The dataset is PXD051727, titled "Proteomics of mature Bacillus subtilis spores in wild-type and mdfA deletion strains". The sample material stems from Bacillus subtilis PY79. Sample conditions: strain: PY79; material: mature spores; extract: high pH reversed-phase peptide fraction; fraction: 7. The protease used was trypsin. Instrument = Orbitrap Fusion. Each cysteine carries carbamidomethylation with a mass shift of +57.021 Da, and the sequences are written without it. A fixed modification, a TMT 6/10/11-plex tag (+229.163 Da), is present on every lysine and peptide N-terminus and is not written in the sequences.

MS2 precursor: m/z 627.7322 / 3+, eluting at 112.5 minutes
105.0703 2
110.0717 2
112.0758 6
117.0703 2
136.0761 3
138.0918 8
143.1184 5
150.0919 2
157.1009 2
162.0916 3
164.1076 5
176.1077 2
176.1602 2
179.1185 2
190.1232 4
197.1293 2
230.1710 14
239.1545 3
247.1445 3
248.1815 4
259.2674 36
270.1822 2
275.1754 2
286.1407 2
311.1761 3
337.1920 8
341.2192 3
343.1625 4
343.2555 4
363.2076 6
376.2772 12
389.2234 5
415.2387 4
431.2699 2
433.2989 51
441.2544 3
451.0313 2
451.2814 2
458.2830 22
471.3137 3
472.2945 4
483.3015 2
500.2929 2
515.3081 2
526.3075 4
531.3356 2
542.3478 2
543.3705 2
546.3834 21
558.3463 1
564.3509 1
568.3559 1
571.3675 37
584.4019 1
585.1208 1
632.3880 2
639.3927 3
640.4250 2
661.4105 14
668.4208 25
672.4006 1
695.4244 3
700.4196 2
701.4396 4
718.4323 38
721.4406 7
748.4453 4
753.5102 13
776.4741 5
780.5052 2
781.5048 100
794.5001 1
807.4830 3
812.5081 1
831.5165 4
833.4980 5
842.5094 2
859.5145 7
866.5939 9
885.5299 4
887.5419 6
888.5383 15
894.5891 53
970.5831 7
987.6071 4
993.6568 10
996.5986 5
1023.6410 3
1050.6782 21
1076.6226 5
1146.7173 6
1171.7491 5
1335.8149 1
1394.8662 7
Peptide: LDLPLIVGIGDIGK (prob. 99%)
Mods: only the fixed ones
Elemental formula: C82[13C]8H155N17[15N]2O23
Monoisotopic mass: 1880.1752 Da
Precursor error: -0.2 ppm
Bond coverage: 13 of 13
Protein's organism: Bacillus subtilis
Order taken from the database: none
Interpreted peaks:
y1 376.28
y2 433.30
y3 546.38
y4 661.41
y5 718.43
y6 831.52
y7 888.54
y8 987.61
b1 343.26
b2 458.28
b3 571.37
b4 668.42
b5 781.50
b6 894.59
b7 993.66
b8 1050.68
b11 1335.81
y5-18 700.42
y8-17 970.58
a3 543.37
a4 640.43
a5 753.51
a6 866.59
int. IVG 270.18
int. IGD 286.14
int. GIGD 343.16
tag ion 230.17